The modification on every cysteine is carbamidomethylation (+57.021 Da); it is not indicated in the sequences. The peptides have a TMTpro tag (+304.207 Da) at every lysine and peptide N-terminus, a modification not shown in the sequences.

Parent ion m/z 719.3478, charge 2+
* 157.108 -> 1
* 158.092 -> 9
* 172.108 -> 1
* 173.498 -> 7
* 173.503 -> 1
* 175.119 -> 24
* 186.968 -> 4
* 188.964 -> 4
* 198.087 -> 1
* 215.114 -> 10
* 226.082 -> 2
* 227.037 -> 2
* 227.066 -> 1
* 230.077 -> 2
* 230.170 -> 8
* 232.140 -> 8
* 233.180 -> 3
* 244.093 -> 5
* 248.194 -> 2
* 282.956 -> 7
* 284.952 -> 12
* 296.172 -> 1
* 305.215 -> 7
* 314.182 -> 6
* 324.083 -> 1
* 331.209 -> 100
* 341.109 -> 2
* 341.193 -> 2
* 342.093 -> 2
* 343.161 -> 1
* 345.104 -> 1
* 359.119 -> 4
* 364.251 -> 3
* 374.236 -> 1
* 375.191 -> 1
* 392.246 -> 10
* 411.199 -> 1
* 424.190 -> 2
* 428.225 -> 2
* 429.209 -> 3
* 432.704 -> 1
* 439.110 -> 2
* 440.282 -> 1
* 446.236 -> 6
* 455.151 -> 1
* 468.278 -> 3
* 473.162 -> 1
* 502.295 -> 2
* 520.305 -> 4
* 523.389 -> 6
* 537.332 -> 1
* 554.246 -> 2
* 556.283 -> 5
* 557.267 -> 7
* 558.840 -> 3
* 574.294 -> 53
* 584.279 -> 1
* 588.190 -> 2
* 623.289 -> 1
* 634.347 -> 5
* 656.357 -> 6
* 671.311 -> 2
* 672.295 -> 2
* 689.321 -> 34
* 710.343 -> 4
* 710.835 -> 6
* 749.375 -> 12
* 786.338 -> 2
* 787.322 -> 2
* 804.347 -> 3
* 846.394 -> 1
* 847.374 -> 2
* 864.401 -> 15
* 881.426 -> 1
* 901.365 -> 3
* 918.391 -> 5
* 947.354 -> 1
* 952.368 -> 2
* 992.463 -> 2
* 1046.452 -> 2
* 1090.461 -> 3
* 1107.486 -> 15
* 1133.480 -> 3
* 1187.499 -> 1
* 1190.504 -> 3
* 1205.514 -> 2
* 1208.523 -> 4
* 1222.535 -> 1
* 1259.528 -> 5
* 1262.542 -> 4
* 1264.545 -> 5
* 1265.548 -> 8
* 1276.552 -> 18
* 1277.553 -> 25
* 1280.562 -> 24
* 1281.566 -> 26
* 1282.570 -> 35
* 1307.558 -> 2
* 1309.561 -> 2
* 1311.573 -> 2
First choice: SQNDDQDVGR (0.99)
Modified residues: only the fixed ones
Molecular formula: C50[13C]7H93N17[15N]2O24
Monoisotopic mass: 1436.6816 Da
Precursor mass error: -0.4 ppm
Bonds covered: 9 of 9
Order taken from the database: none
Ions assigned:
- 157.108: y1-H2O
- 158.092: y1-NH3
- 175.119: y1
- 215.114: y2-NH3
- 230.077: ND internal
- 232.140: y2
- 244.093: DQ internal
- 305.215: whole tag
- 314.182: y3-NH3
- 331.209: y3
- 343.161: QDV internal
- 345.104: NDD internal
- 359.119: DDQ internal
- 364.251: a1
- 392.246: b1
- 428.225: y4-H2O
- 429.209: y4-NH3
- 446.236: y4
- 473.162: QNDD internal
- 502.295: b2-H2O
- 520.305: b2
- 556.283: y5-H2O
- 557.267: y5-NH3
- 574.294: y5
- 634.347: b3
- 671.311: y6-H2O
- 672.295: y6-NH3
- 689.321: y6
- 710.343: prec-H2O^2+
- 710.835: prec-NH3^2+
- 749.375: b4
- 786.338: y7-H2O
- 787.322: y7-NH3
- 804.347: y7
- 846.394: b5-H2O
- 847.374: b5-NH3
- 864.401: b5
- 901.365: y8-NH3
- 918.391: y8
- 992.463: b6
- 1046.452: y9
- 1090.461: b7-NH3
- 1107.486: b7

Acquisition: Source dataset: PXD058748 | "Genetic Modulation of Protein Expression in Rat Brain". The biological material was derived from Rattus norvegicus. Conditions of this sample: material: whole brain. The peptides come from proteins digested with trypsin. The spectra come from Orbitrap Fusion, and fragmentation was by HCD.